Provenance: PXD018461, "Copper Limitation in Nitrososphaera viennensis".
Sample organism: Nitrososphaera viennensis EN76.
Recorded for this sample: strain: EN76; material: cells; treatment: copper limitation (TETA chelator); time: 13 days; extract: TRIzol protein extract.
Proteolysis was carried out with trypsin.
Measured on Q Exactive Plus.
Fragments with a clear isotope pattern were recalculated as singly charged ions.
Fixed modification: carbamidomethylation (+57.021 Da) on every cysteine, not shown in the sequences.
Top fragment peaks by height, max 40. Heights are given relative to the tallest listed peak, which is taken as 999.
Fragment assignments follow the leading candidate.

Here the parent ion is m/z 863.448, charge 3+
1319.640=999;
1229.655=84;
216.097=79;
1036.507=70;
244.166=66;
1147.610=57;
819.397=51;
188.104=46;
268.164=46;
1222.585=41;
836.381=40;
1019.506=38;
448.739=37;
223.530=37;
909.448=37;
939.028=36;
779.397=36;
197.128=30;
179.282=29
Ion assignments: y10 1319.640, b2 216.097, y8 1036.507, a2 188.104, y9 1222.585, b8++ 448.739, y6 779.397, internal PV 197.128
Shortlist:
1) NTPVKNQNLFLPWQEFEEKAR (prob. 0.90)
PTMs: none
Elemental formula: C118H178N32O34
Intensity explained: 72%
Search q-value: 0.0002
Source protein: Putative transcriptional regulator (NVIE_001130, A0A060HFZ8)
Protein positions: 272-292
Neutral mass: 2587.322 Da
Order not shown by the fragments: N1-T2, P3-N8, L9-L11, Q14-E15, F16-R21